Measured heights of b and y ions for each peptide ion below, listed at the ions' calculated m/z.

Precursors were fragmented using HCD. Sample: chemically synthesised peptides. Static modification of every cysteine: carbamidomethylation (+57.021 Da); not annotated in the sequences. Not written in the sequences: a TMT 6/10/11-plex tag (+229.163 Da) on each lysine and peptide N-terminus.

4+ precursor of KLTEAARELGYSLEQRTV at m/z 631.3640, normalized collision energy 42
118.086	15	y1
219.134	27	y2
294.218	38	b1(2+)
350.760	21	b2(2+)
401.284	29	b3(2+)
410.264	15	b7(3+)
453.278	20	b8(3+)
465.805	54	b4(2+)
501.323	71	b5(2+)
503.294	100	y4
509.980	8	b10(3+)
536.842	61	b6(2+)
564.335	18	b11(3+)
587.428	10	b1
593.345	45	b12(3+)
631.040	24	b13(3+)
632.336	38	y5
674.054	39	b14(3+)
716.740	11	b15(3+)
745.420	21	y6
764.467	15	b10(2+)
796.923	34	y14(2+)
832.452	61	y7
889.514	36	b12(2+)
911.968	14	y16(2+)
968.510	19	y17(2+)
995.516	20	y8
1010.578	20	b14(2+)
1052.537	39	y9
1165.621	20	y10
1294.664	15	y11

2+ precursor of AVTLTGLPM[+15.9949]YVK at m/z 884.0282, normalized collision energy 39
301.207	100	b1
376.276	90	y1
400.276	77	b2
475.344	33	y2
501.323	73	b3
614.407	39	b4
638.407	23	y3
715.455	31	b5
772.477	71	b6
882.496	12	y5
885.561	54	b7
982.613	1	b8
1052.601	2	y7
1153.649	1	y8

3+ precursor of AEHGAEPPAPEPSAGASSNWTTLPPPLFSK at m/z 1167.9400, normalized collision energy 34
376.276	5	y1
410.760	4	y5(2+)
430.250	2	b2
459.287	20	y6(2+)
461.235	2	b7(2+)
463.308	7	y2
507.813	20	y7(2+)
545.280	2	b9(2+)
567.309	5	b3
610.376	9	y3
624.330	3	b4
658.328	4	b11(2+)
695.367	10	b5
785.889	2	b14(2+)
814.399	3	b15(2+)
820.513	16	y5
824.410	58	b6
849.918	3	b16(2+)
893.434	2	b17(2+)
917.566	29	y6
921.463	5	b7
993.971	5	b19(2+)
1014.619	100	y7
1087.011	5	b20(2+)
1089.553	22	b9
1127.703	5	y8
1228.750	3	y9
1315.648	15	b11
1329.798	4	y10
1339.705	4	y24(2+)
1570.770	1	b14

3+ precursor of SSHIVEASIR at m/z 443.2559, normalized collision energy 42
175.119	85	y1
271.150	21	b3(2+)
288.203	10	y2
317.202	32	b1
375.235	12	y3
404.234	100	b2
446.272	36	y4
541.293	86	b3
575.315	33	y5
654.377	8	b4
674.383	40	y6
787.467	7	y7

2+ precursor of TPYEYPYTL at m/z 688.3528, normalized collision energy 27
132.102	2	y1
233.150	23	y2
331.218	6	b1
493.266	25	y4
591.334	3	b3
656.329	5	y5
720.377	40	b4
883.440	100	b5
980.493	1	b6
1143.556	19	b7

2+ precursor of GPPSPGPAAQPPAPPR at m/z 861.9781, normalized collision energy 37
175.119	14	y1
272.172	5	y2
287.192	100	b1
369.224	38	y3
384.244	32	b2
440.262	3	y4
501.280	5	y10(2+)
537.314	11	y5
568.329	65	b4
578.317	19	y12(2+)
621.833	5	y13(2+)
634.367	86	y6
670.359	3	y14(2+)
718.886	84	y15(2+)
722.403	16	b6
762.426	14	y7
833.463	14	y8
890.493	11	b8
904.500	5	y9
961.530	19	b9
1001.553	22	y10
1058.574	19	y11
1089.589	51	b10
1155.627	95	y12
1242.659	22	y13
1339.712	46	y14
1354.732	8	b13
1436.765	32	y15

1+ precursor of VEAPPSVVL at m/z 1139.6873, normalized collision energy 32
329.239	19	b1
458.281	68	b2
514.324	5	y5
529.318	96	b3
611.376	100	y6
626.371	21	b4
682.413	3	y7
723.424	1	b5
810.456	16	b6
909.524	23	b7
1008.593	16	b8

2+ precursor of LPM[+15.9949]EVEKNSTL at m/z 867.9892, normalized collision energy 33
343.254	100	b1
440.307	2	b2
587.342	1	b3
651.381	5	b7(2+)
696.866	20	y10(2+)
708.402	4	b8(2+)
716.385	3	b4
751.918	5	b9(2+)
791.482	9	y5
802.442	7	b10(2+)
815.453	2	b5
920.525	6	y6
944.496	2	b6
1019.593	5	y7
1148.636	4	y8
1392.724	16	y10

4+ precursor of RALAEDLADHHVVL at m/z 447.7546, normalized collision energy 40
132.102	12	y1
231.170	3	y2
285.700	1	b3(2+)
321.218	2	b4(2+)
385.740	10	b5(2+)
441.240	2	b10(3+)
486.927	2	b11(3+)
499.795	9	b7(2+)
535.314	11	b8(2+)
570.393	1	b3
592.827	100	b9(2+)
661.357	17	b10(2+)
770.472	2	b5
885.499	9	b6
998.583	2	b7
1069.620	3	b8
1184.647	29	b9

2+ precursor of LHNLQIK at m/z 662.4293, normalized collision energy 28
343.254	100	b1
376.276	65	y1
418.253	4	b5(2+)
480.313	43	b2
489.360	30	y2
491.306	50	y6(2+)
594.356	30	b3
617.418	48	y3
707.440	30	b4
730.502	30	y4
835.499	25	b5
844.545	44	y5
948.583	25	b6
981.604	60	y6

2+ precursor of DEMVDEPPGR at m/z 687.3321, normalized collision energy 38
175.119	15	y1
232.140	1	y2
329.193	4	y3
345.197	15	b1
426.246	100	y4
474.240	16	b2
555.289	34	y5
605.280	16	b3
670.315	3	y6
704.349	10	b4
769.384	3	y7
819.376	65	b5
900.424	5	y8
948.418	30	b6
1029.467	5	y9
1045.471	2	b7

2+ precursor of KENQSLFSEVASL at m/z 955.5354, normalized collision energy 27
219.134	4	y2
290.171	2	y3
389.239	1	y4
579.848	9	b6(2+)
587.428	2	b1
605.314	1	y6
653.382	18	b7(2+)
696.898	12	b8(2+)
716.471	2	b2
761.419	83	b9(2+)
810.953	100	b10(2+)
830.514	1	b3
846.472	94	b11(2+)
889.988	37	b12(2+)
958.572	2	b4
1045.604	1	b5
1158.688	4	b6
1305.757	3	b7
1392.789	1	b8
1521.831	1	b9

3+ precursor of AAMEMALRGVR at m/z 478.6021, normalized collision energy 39
175.119	81	y1
244.159	4	y4(2+)
274.187	3	y2
300.701	4	y5(2+)
301.207	21	b1
331.209	32	y3
336.219	4	y6(2+)
372.244	62	b2
401.739	56	y7(2+)
466.261	5	y8(2+)
503.285	61	b3
531.781	11	y9(2+)
552.299	13	b8(2+)
567.300	28	y10(2+)
580.810	12	b9(2+)
630.344	15	b10(2+)
632.328	100	b4
671.431	5	y6
763.368	24	b5
802.472	6	y7
834.405	14	b6
931.514	5	y8
947.489	3	b7

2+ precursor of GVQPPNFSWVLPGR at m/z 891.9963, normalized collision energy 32
175.119	9	y1
232.140	15	y2
287.192	14	b1
329.193	29	y3
386.260	40	b2
442.277	10	y4
514.319	100	b3
541.346	5	y5
586.814	1	y10(2+)
611.371	5	b4
635.341	17	y11(2+)
727.425	4	y6
814.457	5	y7
822.467	4	b6
961.525	3	y8
969.536	5	b7
1056.568	7	b8
1075.568	2	y9
1172.621	13	y10
1242.647	5	b9
1269.674	68	y11
1341.715	8	b10
1397.732	14	y12
1454.799	11	b11
1496.801	3	y13
1551.852	1	b12
1608.874	3	b13